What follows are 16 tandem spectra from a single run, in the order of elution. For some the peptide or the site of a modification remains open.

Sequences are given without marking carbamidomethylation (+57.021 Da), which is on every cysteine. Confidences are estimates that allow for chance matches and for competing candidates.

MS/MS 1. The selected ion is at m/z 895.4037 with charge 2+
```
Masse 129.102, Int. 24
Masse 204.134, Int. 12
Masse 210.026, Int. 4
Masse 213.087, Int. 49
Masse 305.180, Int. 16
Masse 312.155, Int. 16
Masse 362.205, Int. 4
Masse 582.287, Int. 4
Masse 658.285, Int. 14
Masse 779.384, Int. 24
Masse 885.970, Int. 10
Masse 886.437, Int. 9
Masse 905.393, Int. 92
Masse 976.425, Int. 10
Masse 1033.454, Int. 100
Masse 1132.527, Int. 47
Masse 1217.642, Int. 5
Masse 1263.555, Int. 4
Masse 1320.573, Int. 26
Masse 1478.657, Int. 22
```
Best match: PDVGTGMVGAPACGDVMR
Probability: 90%
Modified residues: only the fixed ones | Protein's organism: Pseudomonas putida
Annotation: 213.087 (b2), 312.155 (b3), 658.285 (b7), 905.393 (y8), 976.425 (y9), 1033.454 (y10), 1132.527 (y11), 1263.555 (y12), 1320.573 (y13), 1478.657 (y15)

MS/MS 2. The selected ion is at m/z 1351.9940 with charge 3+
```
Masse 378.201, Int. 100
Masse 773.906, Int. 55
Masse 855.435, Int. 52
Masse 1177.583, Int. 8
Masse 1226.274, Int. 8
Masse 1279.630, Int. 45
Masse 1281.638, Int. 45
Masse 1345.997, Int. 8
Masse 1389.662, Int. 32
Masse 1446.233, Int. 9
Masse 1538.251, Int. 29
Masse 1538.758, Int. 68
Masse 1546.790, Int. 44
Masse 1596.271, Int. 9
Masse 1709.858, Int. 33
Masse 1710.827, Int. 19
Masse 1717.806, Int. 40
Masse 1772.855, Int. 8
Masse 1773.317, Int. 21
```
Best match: TYLLQDEDGQITDAHSISAGLDYPGIGPEHAYLHEVK isolated at M+1
Probability: 35%
Lower-ranked matches: TYLLQDQDGQITDAHSISAGLDYPGIGPEHAYLHEVK isolated at M+2, probability 20%
Annotation (first sequence): 378.201 (b3), 773.906 (y14(2+)), 855.435 (y15(2+)), 1279.630 (y11), 1345.997 (precursor-NH3(3+)), 1538.251 (y29(2+)), 1538.758 (y29(2+)+i), 1546.790 (y14), 1709.858 (y15), 1717.806 (y32(2+)), 1772.855 (y33-H2O(2+)), 1773.317 (y33-NH3(2+))

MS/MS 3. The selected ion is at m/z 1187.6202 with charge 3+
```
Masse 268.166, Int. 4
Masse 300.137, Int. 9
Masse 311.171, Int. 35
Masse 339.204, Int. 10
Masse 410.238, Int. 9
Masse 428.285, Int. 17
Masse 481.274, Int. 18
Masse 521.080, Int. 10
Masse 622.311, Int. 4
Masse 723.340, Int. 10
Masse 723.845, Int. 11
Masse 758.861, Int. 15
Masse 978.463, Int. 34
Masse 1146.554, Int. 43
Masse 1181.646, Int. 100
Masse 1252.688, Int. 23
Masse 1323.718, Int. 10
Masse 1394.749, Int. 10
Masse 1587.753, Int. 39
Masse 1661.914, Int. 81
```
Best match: TPAAQQFYAPAPMAAAPAAAPVAAAAPAAEATAAAPALK isolated at M+2
Probability: 60%
Annotation: 268.166 (internal APV), 300.137 (internal APM), 311.171 (internal AAAP), 410.238 (internal PVAAA), 428.285 (y4), 481.274 (internal PVAAAA), 978.463 (b9), 1146.554 (b11), 1181.646 (y13), 1252.688 (y14), 1323.718 (y15), 1394.749 (y16), 1587.753 (b16), 1661.914 (y19)

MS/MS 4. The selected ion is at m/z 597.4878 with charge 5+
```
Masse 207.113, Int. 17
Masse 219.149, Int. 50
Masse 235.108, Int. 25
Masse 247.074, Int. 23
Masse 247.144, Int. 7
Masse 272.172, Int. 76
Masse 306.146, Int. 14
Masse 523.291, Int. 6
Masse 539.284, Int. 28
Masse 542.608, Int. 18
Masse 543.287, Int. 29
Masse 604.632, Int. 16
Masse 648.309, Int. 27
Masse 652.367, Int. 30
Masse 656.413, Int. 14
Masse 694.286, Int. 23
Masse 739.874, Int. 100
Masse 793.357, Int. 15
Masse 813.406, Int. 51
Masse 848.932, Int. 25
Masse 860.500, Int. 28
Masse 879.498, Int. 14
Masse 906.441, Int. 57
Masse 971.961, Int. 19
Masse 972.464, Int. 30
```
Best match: YAALCDVFVMDAFGTAHRAEGSTHGVAK isolated at M+2
Probability: 90%
Modified residues: only the fixed ones | Protein's organism: Pseudomonas putida
Annotation: 207.113 (a2), 219.149 (internal VF-CO), 235.108 (b2), 247.074 (internal MD), 247.144 (internal VF), 306.146 (b3), 542.608 (y16(3+)), 604.632 (y18(3+)), 648.309 (y19(3+)), 694.286 (b6), 739.874 (y15(2+)), 793.357 (b7), 813.406 (y16(2+)), 848.932 (y17(2+)), 906.441 (y18(2+)), 971.961 (y19(2+)), 972.464 (y19(2+)+i)

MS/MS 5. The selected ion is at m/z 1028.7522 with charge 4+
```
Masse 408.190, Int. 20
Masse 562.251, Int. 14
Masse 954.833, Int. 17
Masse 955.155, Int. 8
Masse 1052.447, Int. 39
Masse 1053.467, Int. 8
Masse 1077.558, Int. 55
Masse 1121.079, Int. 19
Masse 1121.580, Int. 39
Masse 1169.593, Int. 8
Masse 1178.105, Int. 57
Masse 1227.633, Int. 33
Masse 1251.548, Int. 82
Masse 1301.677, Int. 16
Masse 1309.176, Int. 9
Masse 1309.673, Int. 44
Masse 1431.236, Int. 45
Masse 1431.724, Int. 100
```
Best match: YPTAGSSTSAEAQPFYVNSPYGITLAHN(+0.98)GNLTNVEQLAK
Probability: 35%
Lower-ranked matches: YPTAGSSTSAEAQPFYVNSPYGITLAHNGN(+0.98)LTNVEQLAK, probability 10%; YPTAGSSTSAEAQPFYVNSPYGITLAHNGNLTN(+0.98)VEQLAK, probability 5%
Annotation (first sequence): 408.190 (internal PFY), 1052.447 (b11), 1077.558 (y20(2+)), 1121.079 (y21(2+)), 1121.580 (y21(2+)+i), 1169.593 (y11-NH3), 1178.105 (y22(2+)), 1227.633 (y23(2+)), 1251.548 (b13), 1301.677 (y12), 1309.176 (y24(2+)), 1431.236 (y26(2+))

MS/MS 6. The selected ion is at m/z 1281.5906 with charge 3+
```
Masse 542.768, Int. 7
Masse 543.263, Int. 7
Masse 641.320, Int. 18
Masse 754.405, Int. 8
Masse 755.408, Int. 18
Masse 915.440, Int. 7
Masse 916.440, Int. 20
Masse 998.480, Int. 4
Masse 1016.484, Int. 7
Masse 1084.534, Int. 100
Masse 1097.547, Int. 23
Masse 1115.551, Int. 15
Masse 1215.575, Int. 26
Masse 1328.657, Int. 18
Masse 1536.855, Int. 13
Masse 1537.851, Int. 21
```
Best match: SKPEDQGAGDQGLMFGYASNETEVLMPAPICFSHR isolated at M+3
Probability: 55%
Annotation: 542.768 (y9(2+)), 916.440 (y7), 1084.534 (y9), 1215.575 (y10), 1328.657 (y11)

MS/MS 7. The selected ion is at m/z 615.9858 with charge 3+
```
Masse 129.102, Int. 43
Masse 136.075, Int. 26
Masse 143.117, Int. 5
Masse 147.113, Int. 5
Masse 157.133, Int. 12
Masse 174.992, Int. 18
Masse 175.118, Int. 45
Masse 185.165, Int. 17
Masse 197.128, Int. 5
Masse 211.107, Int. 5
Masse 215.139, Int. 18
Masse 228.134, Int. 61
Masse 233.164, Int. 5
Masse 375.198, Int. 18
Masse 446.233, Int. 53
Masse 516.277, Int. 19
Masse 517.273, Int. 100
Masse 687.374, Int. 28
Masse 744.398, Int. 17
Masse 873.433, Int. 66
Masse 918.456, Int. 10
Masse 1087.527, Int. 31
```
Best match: VPFATVEEVDAAVAAAER isolated at M+1
Probability: 99%
Modified residues: none | Protein's organism: Pseudomonas putida
Annotation: 175.118 (y1), 197.128 (b2), 375.198 (y3), 446.233 (y4), 516.277 (b5), 517.273 (y5), 687.374 (y7), 744.398 (b7), 873.433 (b8), 1087.527 (b10)

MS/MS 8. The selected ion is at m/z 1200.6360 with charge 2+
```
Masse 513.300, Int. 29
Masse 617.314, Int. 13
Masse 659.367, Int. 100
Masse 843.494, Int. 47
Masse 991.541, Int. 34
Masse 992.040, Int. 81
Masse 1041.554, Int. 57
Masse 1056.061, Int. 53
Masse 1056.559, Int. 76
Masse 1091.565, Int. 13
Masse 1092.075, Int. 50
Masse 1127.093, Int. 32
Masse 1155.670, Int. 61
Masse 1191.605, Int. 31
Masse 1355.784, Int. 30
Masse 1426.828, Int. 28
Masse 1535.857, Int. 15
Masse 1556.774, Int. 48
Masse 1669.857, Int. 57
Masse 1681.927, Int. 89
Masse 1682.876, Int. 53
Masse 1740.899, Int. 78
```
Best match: LGFPMATPELRDEVLAKLEAAQ isolated at M+1
Probability: 90%
Modified residues: none | Protein's organism: Pseudomonas putida
Annotation: 617.314 (b6), 659.367 (y6), 843.494 (y8), 991.541 (b18(2+)), 992.040 (b18(2+)+i), 1041.554 (y19(2+)), 1056.061 (b19(2+)), 1056.559 (b19(2+)+i), 1091.565 (b20(2+)), 1092.075 (b20(2+)+i), 1127.093 (b21(2+)), 1191.605 (precursor-NH3(2+)), 1556.774 (b14), 1669.857 (b15), 1681.927 (y15), 1740.899 (b16)

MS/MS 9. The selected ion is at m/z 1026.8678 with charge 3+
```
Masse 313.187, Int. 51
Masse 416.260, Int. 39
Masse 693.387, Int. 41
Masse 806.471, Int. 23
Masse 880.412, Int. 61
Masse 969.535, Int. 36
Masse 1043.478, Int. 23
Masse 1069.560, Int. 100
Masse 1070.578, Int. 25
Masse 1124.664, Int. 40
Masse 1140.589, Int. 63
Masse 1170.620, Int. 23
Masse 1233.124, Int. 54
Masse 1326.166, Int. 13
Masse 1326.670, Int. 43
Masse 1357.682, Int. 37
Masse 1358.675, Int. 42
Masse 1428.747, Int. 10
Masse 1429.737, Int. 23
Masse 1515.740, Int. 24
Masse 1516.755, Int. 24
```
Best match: LAQLWWSHIAEVASGEKTPQEALDGLAR isolated at M+2
Probability: 60%
Annotation: 313.187 (b3), 416.260 (y4), 1069.560 (y10), 1170.620 (y11), 1233.124 (y23(2+)), 1326.166 (y24(2+)), 1326.670 (y24(2+)+i)

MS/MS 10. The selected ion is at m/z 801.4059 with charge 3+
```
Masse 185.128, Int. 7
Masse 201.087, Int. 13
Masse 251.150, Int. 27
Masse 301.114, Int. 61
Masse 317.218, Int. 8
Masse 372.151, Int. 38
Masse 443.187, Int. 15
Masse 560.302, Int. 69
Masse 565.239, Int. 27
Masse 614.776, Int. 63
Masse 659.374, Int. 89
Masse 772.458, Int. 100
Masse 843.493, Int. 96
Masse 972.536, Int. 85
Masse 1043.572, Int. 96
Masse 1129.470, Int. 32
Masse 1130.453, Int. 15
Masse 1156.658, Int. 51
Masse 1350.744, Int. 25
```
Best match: ANDAAGDGTTTATVLAQ(+0.98)AIVNEGLK
Probability: 90%
Modified residues: deamidation on Q17 | Protein's organism: Pseudomonas putida
Annotation: 185.128 (internal LA), 201.087 (internal AQ(+0.98)), 301.114 (b3), 317.218 (y3), 372.151 (b4), 443.187 (b5), 560.302 (y5), 659.374 (y6), 772.458 (y7), 843.493 (y8), 972.536 (y9), 1043.572 (y10), 1129.470 (b13-H2O), 1130.453 (b13-NH3), 1156.658 (y11)

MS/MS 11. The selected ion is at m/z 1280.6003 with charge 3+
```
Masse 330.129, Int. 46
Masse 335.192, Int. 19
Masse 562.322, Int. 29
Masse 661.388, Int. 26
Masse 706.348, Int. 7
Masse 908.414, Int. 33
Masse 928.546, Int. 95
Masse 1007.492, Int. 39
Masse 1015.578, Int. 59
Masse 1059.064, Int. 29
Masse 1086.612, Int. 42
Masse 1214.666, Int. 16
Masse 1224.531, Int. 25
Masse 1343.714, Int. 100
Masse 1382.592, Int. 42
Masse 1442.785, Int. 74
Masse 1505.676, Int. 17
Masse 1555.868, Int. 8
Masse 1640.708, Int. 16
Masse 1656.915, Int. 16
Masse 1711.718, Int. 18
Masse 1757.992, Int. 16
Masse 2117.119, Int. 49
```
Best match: AQNAVLVAHYYCDPVIQALAEETGGCVSDSLEMAR isolated at M+2
Probability: 55%
Annotation: 330.129 (internal AEE), 706.348 (y6), 908.414 (y8), 1007.492 (y9), 1224.531 (y11), 1382.592 (y13), 1505.676 (b13), 1640.708 (y15), 1711.718 (y16)

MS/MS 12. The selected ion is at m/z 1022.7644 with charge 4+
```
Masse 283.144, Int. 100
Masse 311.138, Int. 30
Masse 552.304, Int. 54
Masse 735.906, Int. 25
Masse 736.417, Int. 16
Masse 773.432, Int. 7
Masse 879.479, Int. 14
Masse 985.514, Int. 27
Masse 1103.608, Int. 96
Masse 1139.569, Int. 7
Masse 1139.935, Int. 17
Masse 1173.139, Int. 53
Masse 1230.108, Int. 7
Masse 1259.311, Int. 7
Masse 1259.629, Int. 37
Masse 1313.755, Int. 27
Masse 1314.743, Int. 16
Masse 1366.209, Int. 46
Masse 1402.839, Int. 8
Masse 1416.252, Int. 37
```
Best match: FYTEEGNWDIVGNNTPVFFIRDPLKFPDFIHTQK isolated at M+3
Probability: 55%
Annotation: 283.144 (a2), 311.138 (b2), 735.906 (y12(2+)), 773.432 (y6), 985.514 (y8), 1173.139 (y19(2+)), 1366.209 (y23(2+))

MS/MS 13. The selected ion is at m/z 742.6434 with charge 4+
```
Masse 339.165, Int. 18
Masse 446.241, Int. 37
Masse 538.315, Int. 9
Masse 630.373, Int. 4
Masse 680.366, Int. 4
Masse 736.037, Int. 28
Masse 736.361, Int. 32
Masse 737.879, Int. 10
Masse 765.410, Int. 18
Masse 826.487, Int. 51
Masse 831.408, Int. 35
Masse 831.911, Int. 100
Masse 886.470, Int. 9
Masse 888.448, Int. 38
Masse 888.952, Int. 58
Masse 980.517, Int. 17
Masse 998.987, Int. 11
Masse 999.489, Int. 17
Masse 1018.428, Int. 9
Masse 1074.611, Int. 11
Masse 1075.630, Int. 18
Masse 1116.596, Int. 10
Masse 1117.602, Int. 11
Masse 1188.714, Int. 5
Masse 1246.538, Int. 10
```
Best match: WREMTQGEIDILAAEVGLQPVALPAMK isolated at M+1
Probability: 60%
Annotation: 446.241 (y4), 630.373 (y6), 737.879 (precursor-H2O(4+)), 826.487 (y8), 1018.428 (b8), 1246.538 (b10)

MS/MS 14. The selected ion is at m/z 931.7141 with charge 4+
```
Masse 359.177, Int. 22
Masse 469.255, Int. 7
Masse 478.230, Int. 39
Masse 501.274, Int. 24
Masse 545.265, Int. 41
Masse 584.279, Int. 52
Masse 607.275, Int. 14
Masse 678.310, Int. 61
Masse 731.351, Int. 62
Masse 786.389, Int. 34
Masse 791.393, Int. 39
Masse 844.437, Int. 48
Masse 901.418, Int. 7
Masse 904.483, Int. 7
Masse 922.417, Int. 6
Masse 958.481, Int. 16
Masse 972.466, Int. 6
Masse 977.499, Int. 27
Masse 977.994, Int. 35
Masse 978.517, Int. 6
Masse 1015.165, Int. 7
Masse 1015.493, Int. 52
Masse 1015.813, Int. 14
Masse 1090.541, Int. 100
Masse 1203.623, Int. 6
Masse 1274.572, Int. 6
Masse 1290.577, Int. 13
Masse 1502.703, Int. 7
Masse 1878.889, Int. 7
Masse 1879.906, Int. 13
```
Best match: NLSKPCSDSKAIAQVGTISANSDSSIGEIIAEAMEK isolated at M+2
Probability: 50%
Lower-ranked matches: N(+0.98)LSKPCSDSKAIAQVGTISANSDSSIGEIIAEAMEK isolated at M+1, probability 5%
Annotation (first sequence): 478.230 (y4), 607.275 (y5), 678.310 (y6), 791.393 (y7), 904.483 (y8), 1090.541 (y10), 1203.623 (y11)

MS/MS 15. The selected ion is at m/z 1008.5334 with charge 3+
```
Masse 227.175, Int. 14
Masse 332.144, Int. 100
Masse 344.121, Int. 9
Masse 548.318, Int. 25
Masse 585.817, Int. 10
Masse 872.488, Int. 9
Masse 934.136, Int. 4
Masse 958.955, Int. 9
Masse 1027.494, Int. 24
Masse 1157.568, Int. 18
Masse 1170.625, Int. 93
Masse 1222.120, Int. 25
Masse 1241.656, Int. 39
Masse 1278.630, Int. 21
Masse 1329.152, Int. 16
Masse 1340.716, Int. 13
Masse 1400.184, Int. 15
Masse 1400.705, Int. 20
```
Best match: DNNIDLSNIEAQLQLVAPNSPNLPLYR isolated at M+2
Probability: 55%
Annotation: 344.121 (b3), 548.318 (y4), 585.817 (y10(2+)), 872.488 (y7), 1170.625 (y10), 1241.656 (y11), 1340.716 (y12)

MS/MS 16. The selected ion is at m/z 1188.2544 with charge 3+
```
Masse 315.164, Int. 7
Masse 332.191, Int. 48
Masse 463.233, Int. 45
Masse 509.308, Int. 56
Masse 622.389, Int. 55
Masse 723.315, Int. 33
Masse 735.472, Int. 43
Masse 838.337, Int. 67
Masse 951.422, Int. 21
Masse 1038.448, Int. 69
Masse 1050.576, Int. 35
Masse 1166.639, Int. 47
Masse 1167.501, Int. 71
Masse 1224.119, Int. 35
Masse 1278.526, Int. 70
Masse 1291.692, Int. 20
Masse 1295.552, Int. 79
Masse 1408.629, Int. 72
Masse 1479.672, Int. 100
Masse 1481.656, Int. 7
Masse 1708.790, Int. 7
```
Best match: NAPILLLDEATSALDSEVEVAIQESLDEMMQGK isolated at M+3
Probability: 90%
Modified residues: none | Protein's organism: Pseudomonas putida
Annotation: 315.164 (y3-NH3), 332.191 (y3), 463.233 (y4), 509.308 (b5), 622.389 (b6), 723.315 (y6), 735.472 (b7), 838.337 (y7), 951.422 (y8), 1038.448 (y9), 1050.576 (b10), 1167.501 (y10), 1278.526 (y11-NH3), 1291.692 (b13-H2O), 1295.552 (y11), 1408.629 (y12), 1479.672 (y13)

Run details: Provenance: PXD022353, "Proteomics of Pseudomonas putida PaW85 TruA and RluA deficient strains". The sample originates from Pseudomonas putida KT2440. Conditions of this sample: strain: PaW85 (KT2440 isogenic); material: whole cells; genotype: rluA deletion; medium: M9 glucose + casamino acids; time: mid-log phase. The digest was prepared with trypsin. Measurements were performed with LTQ Orbitrap XL as the instrument.